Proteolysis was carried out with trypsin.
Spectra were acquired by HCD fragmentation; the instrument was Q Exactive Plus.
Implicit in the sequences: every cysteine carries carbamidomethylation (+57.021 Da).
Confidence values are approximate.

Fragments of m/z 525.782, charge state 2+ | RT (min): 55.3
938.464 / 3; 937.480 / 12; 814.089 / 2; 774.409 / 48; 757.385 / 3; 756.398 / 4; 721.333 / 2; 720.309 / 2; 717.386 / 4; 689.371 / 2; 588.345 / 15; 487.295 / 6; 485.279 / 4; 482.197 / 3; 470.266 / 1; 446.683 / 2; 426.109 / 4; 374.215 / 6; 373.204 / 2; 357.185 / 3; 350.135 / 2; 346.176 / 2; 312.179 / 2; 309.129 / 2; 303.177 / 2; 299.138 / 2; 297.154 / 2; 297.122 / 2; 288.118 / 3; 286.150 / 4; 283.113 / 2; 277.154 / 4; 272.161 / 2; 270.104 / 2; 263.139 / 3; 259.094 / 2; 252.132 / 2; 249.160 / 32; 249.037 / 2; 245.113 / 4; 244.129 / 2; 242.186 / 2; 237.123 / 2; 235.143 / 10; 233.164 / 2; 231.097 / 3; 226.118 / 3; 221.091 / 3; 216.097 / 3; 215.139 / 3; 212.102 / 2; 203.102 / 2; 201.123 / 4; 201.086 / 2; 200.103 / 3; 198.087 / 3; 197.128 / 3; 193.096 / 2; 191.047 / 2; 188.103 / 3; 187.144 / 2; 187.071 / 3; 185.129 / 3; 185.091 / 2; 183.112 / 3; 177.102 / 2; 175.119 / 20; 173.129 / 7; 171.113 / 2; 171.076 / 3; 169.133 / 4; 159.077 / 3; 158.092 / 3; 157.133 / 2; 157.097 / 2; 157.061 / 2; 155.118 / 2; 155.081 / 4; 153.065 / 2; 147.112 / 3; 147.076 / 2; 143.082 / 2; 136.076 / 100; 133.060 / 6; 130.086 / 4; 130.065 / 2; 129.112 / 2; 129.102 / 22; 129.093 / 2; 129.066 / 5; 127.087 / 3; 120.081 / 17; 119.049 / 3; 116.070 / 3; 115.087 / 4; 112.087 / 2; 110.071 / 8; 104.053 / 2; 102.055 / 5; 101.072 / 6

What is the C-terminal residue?
R (arginine).

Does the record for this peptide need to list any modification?
No reportable modification.

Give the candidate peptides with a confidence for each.
LYGETLAQR (high)

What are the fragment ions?
| m/z | ion |
|---|---|
| 101.072 | immonium Q |
| 102.055 | immonium E |
| 112.087 | immonium R-NH3 |
| 129.112 | immonium R |
| 136.076 | immonium Y |
| 157.133 | internal LA-CO |
| 158.092 | y1-NH3+ |
| 159.077 | internal GE-CO |
| 175.119 | y1+ |
| 185.129 | internal LA |
| 187.071 | internal GE |
| 187.144 | internal TL-CO |
| 193.096 | internal YG-CO |
| 197.128 | internal TL-H2O |
| 200.103 | internal AQ |
| 203.102 | internal ET-CO |
| 215.139 | internal TL |
| 221.091 | internal YG |
| 231.097 | internal ET |
| 249.160 | a2+ |
| 277.154 | b2+ |
| 286.150 | y2-NH3+ |
| 288.118 | internal GET |
| 303.177 | y2+ |
| 350.135 | internal YGE |
| 357.185 | y3-NH3+ |
| 374.215 | y3+ |
| 470.266 | y4-NH3+ |
| 487.295 | y4+ |
| 588.345 | y5+ |
| 717.386 | y6+ |
| 756.398 | y7-H2O+ |
| 757.385 | y7-NH3+ |
| 774.409 | y7+ |
| 937.480 | y8+ |

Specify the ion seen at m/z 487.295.
At m/z 487.295: y4+, corresponding to the last 4 residues (LAQR), charge 1+.

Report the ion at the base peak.
m/z 136.076, ion immonium Y, the immonium ion of tyrosine.

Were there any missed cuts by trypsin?
There are none.

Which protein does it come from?
Annexin D4 (ANN4, Q9ZVJ6), residues 290 to 298 (not unique: other genes encoding it, 2).